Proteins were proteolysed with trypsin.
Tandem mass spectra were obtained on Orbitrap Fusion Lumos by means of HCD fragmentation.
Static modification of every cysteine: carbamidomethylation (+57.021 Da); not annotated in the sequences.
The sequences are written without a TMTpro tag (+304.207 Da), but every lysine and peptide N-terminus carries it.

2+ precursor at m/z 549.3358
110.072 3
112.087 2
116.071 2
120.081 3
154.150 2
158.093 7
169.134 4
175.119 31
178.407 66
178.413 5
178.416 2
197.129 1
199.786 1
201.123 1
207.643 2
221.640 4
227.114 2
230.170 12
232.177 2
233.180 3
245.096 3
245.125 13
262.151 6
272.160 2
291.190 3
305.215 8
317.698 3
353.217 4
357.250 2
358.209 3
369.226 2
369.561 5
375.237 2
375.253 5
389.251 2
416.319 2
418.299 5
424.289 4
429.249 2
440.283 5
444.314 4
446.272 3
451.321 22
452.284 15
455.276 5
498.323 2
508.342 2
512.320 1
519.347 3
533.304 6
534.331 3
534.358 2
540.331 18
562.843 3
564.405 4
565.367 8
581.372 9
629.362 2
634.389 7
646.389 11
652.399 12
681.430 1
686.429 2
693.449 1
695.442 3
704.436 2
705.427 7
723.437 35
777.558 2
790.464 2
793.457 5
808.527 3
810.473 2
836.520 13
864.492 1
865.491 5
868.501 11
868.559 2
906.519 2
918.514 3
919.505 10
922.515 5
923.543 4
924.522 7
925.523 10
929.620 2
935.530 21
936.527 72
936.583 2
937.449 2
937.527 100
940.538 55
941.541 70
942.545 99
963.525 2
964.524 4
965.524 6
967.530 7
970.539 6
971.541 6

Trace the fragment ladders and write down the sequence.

Neutral mass 1096.657 Da (precursor m/z 549.3358, 2+).

y ions in order from the C-terminus, measured from water plus a proton (19.018):
y1 175.119: +156.101 = R
y2 262.151: +87.032 = S
y3 375.237: +113.086 = L/I
y5 533.304: +158.067 = possibly A + S, or G + T (order not shown)
y6 646.389: +113.085 = L/I
MH+ exceeds the last y ion by 451.28, corresponding to F with the terminal +304.21

b series | from N-terminus | start H+ (1.007):
b1 452.284: +451.277 = F with the terminal +304.21
b2 565.367: +113.083 = L/I
b4 723.437: +158.070 = possibly A + S, or G + T (order not shown)
b5 836.520: +113.083 = L/I
Delta mass, final b ion to full peptide (MH+ minus water): 243.13 = possibly R + S (order not shown)

From these steps alone: FL[158.070 Da]LSR. L is written for L/I.

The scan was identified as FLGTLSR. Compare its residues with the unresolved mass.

158.070 = GT (calculated 158.069)
Calculated mass 1096.657 Da; observed 1096.657 Da.

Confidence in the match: 0.90
Fragment annotation:
112.087	imm. R-NH3
120.081	imm. F
158.093	y1-NH3
175.119	y1
245.125	y2-NH3
262.151	y2
305.215	intact tag
358.209	y3-NH3
375.237	y3
424.289	a1
452.284	b1
533.304	y5
540.331	parent-H2O^2
565.367	b2
629.362	y6-NH3
646.389	y6
695.442	a4
705.427	b4-H2O
723.437	b4
808.527	a5
836.520	b5